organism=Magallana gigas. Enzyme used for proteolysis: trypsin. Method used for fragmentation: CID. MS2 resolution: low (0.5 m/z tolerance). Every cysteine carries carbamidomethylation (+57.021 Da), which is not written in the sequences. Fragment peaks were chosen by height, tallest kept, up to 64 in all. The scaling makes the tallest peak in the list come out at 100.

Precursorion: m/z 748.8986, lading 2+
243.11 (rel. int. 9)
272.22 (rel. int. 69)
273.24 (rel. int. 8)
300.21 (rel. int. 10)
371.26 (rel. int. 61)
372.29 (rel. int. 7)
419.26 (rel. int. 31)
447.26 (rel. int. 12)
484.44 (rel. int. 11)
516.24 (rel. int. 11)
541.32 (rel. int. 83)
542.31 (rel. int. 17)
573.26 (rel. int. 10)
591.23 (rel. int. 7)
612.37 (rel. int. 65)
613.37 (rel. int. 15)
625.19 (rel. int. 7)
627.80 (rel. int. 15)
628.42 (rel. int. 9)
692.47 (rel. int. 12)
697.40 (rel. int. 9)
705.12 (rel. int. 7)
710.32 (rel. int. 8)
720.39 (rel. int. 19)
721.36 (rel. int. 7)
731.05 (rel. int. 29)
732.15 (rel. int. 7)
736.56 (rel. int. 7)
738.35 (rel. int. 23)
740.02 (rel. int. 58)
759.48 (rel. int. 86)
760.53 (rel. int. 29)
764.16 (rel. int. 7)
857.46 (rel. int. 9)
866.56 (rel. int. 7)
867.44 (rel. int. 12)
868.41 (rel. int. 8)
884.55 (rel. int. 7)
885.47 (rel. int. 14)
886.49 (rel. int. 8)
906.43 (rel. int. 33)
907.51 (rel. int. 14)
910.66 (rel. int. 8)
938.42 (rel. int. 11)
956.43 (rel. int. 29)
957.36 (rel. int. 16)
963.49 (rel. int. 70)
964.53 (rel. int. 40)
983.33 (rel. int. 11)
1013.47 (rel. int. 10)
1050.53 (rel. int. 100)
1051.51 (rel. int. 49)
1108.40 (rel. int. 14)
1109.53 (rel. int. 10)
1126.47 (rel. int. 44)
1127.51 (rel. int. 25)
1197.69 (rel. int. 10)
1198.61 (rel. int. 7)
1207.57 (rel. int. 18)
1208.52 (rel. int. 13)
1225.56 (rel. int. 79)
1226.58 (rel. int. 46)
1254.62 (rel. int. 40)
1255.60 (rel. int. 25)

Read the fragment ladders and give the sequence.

Precursor m/z = 748.8986, charge = 2+, neutral mass = 1495.783 Da.

Start at 19.018 (water plus a proton) and follow the y series from the C-terminus:
y 371.26: +352.24 = a gap (residues unknown)
y 484.44: +113.18 = L/I
y 541.32: +56.88 = G
y 612.37: +71.05 = A
y 759.48: +147.11 = F
y 906.43: +146.95 = F
y 963.49: +57.06 = G
y 1050.53: +87.04 = S
y 1197.69: +147.16 = F
y 1254.62: +56.93 = G
Step from the last y ion to MH+: 242.17 = a gap, perhaps E + L/I, or K/Q + N

For the b series, read from the N-terminus and start from a proton (1.007):
b2 243.11: +242.10 = a gap, perhaps E + L/I, or K/Q + N
b3 300.21: +57.10 = G
b4 447.26: +147.05 = F
b6 591.23: +143.97 = a gap, perhaps G + S
b7 738.35: +147.12 = F
b8 885.47: +147.12 = F
b9 956.43: +70.96 = A
b10 1013.47: +57.04 = G
b11 1126.47: +113.00 = L/I
b12 1225.56: +99.09 = V
MH+ less water exceeds the last b ion by 253.22, corresponding to a gap, perhaps P + R

Sequence with mass gaps: (242.10 Da)GFSGFFAGLV(253.22 Da). L is written for L/I.

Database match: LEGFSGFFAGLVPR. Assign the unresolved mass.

LE accounts for the 242.10 gap (calc. 242.127).
PR accounts for the 253.22 gap (calc. 253.154).
Peptide mass: 1495.782 Da (calculated).

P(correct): 0.99
What each peak is: 371.26 y3 +VPR, 484.44 y4 +L, 541.32 y5 +G, 612.37 y6 +A, 759.48 y7 +F, 906.43 y8 +F, 963.49 y9 +G, 1050.53 y10 +S, 1197.69 y11 +F, 1254.62 y12 +G, 627.80 y12++, 692.47 y13++ +E, 243.11 b2 +LE, 300.21 b3 +G, 447.26 b4 +F, 591.23 b6 +SG, 738.35 b7 +F, 885.47 b8 +F, 956.43 b9 +A, 1013.47 b10 +G, 1126.47 b11 +L, 1225.56 b12 +V, 516.24 b5-H2O, 573.26 b6-H2O, 720.39 b7-H2O, 867.44 b8-H2O, 938.42 b9-H2O, 1207.57 b12-H2O, 710.32 a7, 272.22 y2 or a3, 740.02 p-H2O++, 372.29 y3 iso1, 542.31 y5 iso1, 613.37 y6 iso1, 721.36 b7-H2O iso1, 760.53 y7 iso1, 868.41 b8-H2O iso1, 886.49 b8 iso1, 907.51 y8 iso1, 957.36 b9 iso1, 964.53 y9 iso1, 1051.51 y10 iso1, 1127.51 b11 iso1, 1198.61 y11 iso1, 1208.52 b12-H2O iso1, 1226.58 b12 iso1, 1255.60 y12 iso1